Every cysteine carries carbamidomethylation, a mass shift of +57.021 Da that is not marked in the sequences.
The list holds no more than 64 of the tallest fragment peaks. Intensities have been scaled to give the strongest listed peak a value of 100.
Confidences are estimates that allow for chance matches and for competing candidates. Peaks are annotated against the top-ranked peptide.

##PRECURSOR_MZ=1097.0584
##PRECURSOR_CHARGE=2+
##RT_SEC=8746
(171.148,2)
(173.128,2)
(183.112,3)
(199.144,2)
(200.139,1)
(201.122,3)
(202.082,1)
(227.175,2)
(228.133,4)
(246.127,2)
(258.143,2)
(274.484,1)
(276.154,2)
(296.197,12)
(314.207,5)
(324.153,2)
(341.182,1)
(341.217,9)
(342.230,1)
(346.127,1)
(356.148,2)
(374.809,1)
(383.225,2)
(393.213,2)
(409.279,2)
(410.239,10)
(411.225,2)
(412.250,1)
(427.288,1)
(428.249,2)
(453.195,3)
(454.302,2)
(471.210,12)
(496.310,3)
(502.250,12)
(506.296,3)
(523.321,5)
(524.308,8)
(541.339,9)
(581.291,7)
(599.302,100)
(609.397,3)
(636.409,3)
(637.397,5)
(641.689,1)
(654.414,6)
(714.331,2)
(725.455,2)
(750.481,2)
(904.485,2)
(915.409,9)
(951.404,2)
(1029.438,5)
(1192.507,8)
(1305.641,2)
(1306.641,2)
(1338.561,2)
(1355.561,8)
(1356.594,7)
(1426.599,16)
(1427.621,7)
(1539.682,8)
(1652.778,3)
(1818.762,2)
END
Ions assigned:
a2 173.128
b2-H2O 183.112
internal LN-CO 200.139
b2 201.122
internal NS 202.082
internal LL 227.175
internal LN 228.133
y2-H2O 258.143
y2 276.154
b3-H2O 296.197
b3 314.207
internal PPE 324.153
internal LLN 341.217
b4-H2O 409.279
b4 427.288
internal SLLN 428.249
internal PPEE 453.195
internal LLNL 454.302
y4 502.250
b5-H2O 523.321
b5-NH3 524.308
b5 541.339
y5-H2O 581.291
y5 599.302
b6-H2O 636.409
b6-NH3 637.397
b6 654.414
y6 714.331
b7-NH3 750.481
y8 915.409
y9 1029.438
y10 1192.507
y11-NH3 1338.561
y11 1355.561
y12 1426.599
y13 1539.682
y14 1652.778
Candidate peptides:
#1 ISLLNLLAYYNSNDPPEEK - 0.99
PTMs: none
Monoisotopic mass: 2192.1001 Da
Intensity explained: 78%
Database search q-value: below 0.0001
Precursor neutral mass: 2192.102 Da

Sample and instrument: The sample is from Mytilus edulis. Recorded for this sample: material: digestive gland mitochondria; extract: phosphoprotein enrichment; treatment: hypoxia-reoxygenation (10 min anoxia, 15 min reoxygenation). The peptides result from digestion with trypsin. Instrument | Q Exactive.